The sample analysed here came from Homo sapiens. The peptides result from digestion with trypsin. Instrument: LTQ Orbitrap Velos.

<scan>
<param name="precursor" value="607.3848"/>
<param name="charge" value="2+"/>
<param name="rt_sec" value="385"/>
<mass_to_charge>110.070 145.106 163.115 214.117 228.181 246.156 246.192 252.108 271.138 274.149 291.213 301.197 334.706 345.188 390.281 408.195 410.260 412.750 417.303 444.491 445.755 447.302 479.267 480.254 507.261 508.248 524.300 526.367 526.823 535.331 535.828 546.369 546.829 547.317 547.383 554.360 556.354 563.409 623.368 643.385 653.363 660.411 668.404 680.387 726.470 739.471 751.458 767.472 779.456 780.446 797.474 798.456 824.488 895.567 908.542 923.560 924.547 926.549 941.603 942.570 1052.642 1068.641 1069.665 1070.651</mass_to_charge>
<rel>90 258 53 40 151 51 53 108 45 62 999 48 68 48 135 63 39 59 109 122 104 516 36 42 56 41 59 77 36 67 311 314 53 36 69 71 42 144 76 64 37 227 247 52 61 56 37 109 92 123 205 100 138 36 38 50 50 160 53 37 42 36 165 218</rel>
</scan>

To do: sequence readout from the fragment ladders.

The 2+ precursor at m/z 607.3848 corresponds to a neutral mass of 1212.755 Da.

y series (read from the C-terminus; start 19.018, water plus a proton):
y1 291.213: +272.195 = K(+144.10)
y2 390.281: +99.068 = V
y3 447.302: +57.021 = G
y4 546.369: +99.067 = V
y5 660.411: +114.042 = N
y6 797.474: +137.063 = H
From the last y ion to the intact peptide (MH+): 416.29 = K(+144.10) with the terminal +144.10

With a proton (1.007) as the starting point, the b ladder from the N-terminus reads:
b1 417.303: +416.296 = K(+144.10) with the terminal +144.10
b2 554.360: +137.057 = H
b3 668.404: +114.044 = N
b4 767.472: +99.068 = V
b5 824.488: +57.016 = G
b6 923.560: +99.072 = V
The last b ion falls 272.19 short of MH+ minus water, which corresponds to K(+144.10)

Assigned peptide (+144.10)-K(+144.10)HNVGVK(+144.10), theoretical mass 1212.767 Da.

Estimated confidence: high, 90%
Fragment ions: 291.21 y1, 447.30 y3, 546.37 y4, 145.11 whole tag, 668.40 b3, 660.41 y5, 797.47 y6, 824.49 b5, 390.28 y2, 780.45 y6-NH3, 767.47 b4, 417.30 b1, 252.11 internal HN, 110.07 immonium H, 526.37 a2, 554.36 b2, 643.39 y5-NH3, 408.20 internal HNVG, 412.75 b5 2+, 739.47 a4, 923.56 b6, 271.14 internal NVG, 214.12 internal NV, 895.57 a6